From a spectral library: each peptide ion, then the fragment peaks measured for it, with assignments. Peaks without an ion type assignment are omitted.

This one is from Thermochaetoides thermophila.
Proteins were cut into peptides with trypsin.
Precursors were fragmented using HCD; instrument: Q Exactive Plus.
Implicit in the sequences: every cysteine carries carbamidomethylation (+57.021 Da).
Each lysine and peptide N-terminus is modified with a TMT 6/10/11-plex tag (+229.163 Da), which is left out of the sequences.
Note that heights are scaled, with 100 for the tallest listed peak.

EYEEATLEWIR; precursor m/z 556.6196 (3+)
102.05/9.04% <immonium E>
136.08/4.19% <immonium Y>
155.08/3.52% <int AT-H2O>
159.09/9.07% <immonium W>
173.09/3.84% <int AT>
175.12/24.57% <y1>
187.14/14.69% <int TL-CO>
215.14/9.02% <int TL>
230.17/10.50% <tag ion>
243.13/3.87% <int LE>
271.18/6.08% <y2-NH3>
288.13/4.03% <int EW-CO>
288.20/9.70% <y2>
316.13/3.11% <int EW>
331.22/3.03% <a1>
359.21/16.49% <b1>
457.25/4.80% <y3-NH3>
474.28/47.31% <y3>
494.28/4.64% <a2>
522.27/38.11% <b2>
585.31/10.89% <y4-H2O>
603.32/95.51% <y4>
623.32/10.58% <a3>
651.32/73.39% <b3>
716.41/54.59% <y5>
752.36/14.69% <a4>
762.35/3.78% <b4-H2O>
780.36/100.00% <b4>
817.46/45.26% <y6>
823.40/6.38% <a5>
833.39/3.70% <b5-H2O>
851.40/44.09% <b5>
870.48/7.35% <y7-H2O>
888.49/16.54% <y7>
924.45/4.04% <a6>
934.43/30.40% <b6-H2O>
952.44/23.36% <b6>
999.52/3.74% <y8-H2O>
1017.53/3.27% <y8>
ID confidence: 0.99

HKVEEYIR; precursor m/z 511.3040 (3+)
110.07/10.59% <immonium H>
112.09/6.10% <immonium R-NH3>
136.08/18.39% <immonium Y>
158.09/11.61% <y1-NH3>
175.12/92.71% <y1>
230.17/62.73% <tag ion>
271.18/6.85% <y2-NH3>
339.23/7.71% <a1>
362.75/18.60% <b2^2>
367.23/16.35% <b1>
412.28/9.28% <b3^2>
451.27/22.63% <y3>
476.80/26.99% <b4^2>
505.30/8.39% <precursor-H2O^3>
505.63/8.82% <precursor-H2O^3 iso1>
541.32/100.00% <b5^2>
580.31/17.37% <y4>
583.34/31.66% <y7^2>
622.85/92.71% <b6^2>
679.39/35.01% <b7^2>
709.35/15.04% <y5>
808.42/17.24% <y6>
ID confidence: 0.99

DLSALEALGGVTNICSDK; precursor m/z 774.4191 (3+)
216.10/9.45% <int TN>
228.13/4.99% <int NI>
230.17/18.24% <tag ion>
243.13/5.44% <int LE>
297.15/4.87% <int VTN-H2O>
315.17/5.64% <int VTN>
329.18/5.04% <int TNI>
376.27/40.21% <y1>
491.30/17.50% <y2>
545.31/8.08% <b3>
578.33/39.21% <y3>
588.36/5.68% <a4>
616.35/40.45% <b4>
701.44/5.94% <a5>
729.43/42.46% <b5>
738.36/100.00% <y4>
851.45/24.40% <y5>
858.48/55.37% <b6>
929.51/88.28% <b7>
965.49/24.15% <y6>
1042.60/22.92% <b8>
1049.51/7.32% <y7-NH3>
1066.54/33.40% <y7>
1099.62/12.60% <b9>
1156.64/21.80% <b10>
1222.63/5.26% <y9>
1255.71/5.75% <b11>
1262.62/4.81% <y10-NH3>
1279.65/9.67% <y10>
ID confidence: 0.99

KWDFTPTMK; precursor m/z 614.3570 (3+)
199.11/2.80% <int TP>
230.17/17.96% <tag ion>
294.22/5.76% <b1^2>
353.21/11.20% <y4^2>
376.27/16.67% <y1>
387.26/3.96% <b2^2>
444.77/100.00% <b3^2>
507.31/18.21% <y2>
518.30/21.81% <b4^2>
559.82/5.65% <b5-H2O^2>
568.83/41.92% <b5^2>
587.43/5.30% <b1>
608.36/27.31% <y3>
667.88/7.50% <b7^2>
687.40/3.19% <y4-H2O>
705.42/73.25% <y4>
806.46/17.38% <y5>
888.53/12.23% <b3>
953.53/26.18% <y6>
1035.60/6.91% <b4>
1068.56/4.48% <y7>
1108.65/4.22% <a5>
1136.65/12.34% <b5>
1254.64/5.34% <y8>
ID confidence: 0.99

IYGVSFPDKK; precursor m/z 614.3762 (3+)
120.08/16.53% <immonium F>
136.08/9.25% <immonium Y>
230.17/100.00% <tag ion>
315.26/33.09% <a1>
343.25/54.42% <b1>
367.27/96.80% <y2^2>
376.28/28.06% <y1>
473.31/51.22% <y4^2>
506.32/21.73% <b2>
546.84/15.51% <y5^2>
563.34/24.74% <b3>
590.36/24.74% <y6^2>
608.37/10.00% <precursor-H2O^3>
634.41/7.84% <a4>
639.89/7.18% <y7^2>
640.40/7.54% <y7^2 iso1>
662.41/26.34% <b4>
668.41/36.93% <y8^2>
731.43/8.59% <b5-H2O>
733.43/6.62% <b9^2>
733.53/13.41% <y2>
749.44/38.85% <b5>
749.94/97.79% <y9^2>
868.51/6.52% <a6>
878.50/10.63% <b6-H2O>
896.51/15.24% <b6>
945.61/41.71% <y4>
1092.68/4.63% <y5>
1108.59/34.75% <b8>
1179.71/12.83% <y6>
ID confidence: 0.99